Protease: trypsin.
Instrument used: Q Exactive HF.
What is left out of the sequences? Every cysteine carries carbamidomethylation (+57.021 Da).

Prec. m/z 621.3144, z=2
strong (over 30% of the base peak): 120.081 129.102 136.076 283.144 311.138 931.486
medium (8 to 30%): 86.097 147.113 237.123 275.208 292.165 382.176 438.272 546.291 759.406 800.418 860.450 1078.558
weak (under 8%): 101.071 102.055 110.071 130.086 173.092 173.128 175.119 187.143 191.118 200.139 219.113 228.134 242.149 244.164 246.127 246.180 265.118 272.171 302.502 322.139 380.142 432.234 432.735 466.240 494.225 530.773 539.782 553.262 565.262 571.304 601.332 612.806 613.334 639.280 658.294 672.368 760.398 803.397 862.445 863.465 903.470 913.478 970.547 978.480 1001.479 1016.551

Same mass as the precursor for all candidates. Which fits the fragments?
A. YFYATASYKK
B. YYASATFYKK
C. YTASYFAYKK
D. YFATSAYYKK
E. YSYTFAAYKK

YFATSAYYKK, listed as D. The counts of b and y ions that match are 8 for A, 5 for B, 6 for C, 13 for D and 5 for E.

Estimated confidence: 0.99
Explained peaks: imm. F at 120.08; y1-H2O at 129.10; y1-NH3 at 130.09; imm. Y at 136.08; y1 at 147.11; int(AT) at 173.09; int(FA-CO) at 191.12; int(FA) at 219.11; y2 at 275.21; a2 at 283.14; int(YK) at 292.17; b2 at 311.14; int(SAY) at 322.14; b3 at 382.18; y3 at 438.27; y8²⁺ at 466.24; y9-H2O²⁺ at 530.77; y9²⁺ at 539.78; y4 at 601.33; parent-NH3²⁺ at 612.81; y5 at 672.37; y6 at 759.41; y7 at 860.45; y8-H2O at 913.48; y8 at 931.49; y9 at 1078.56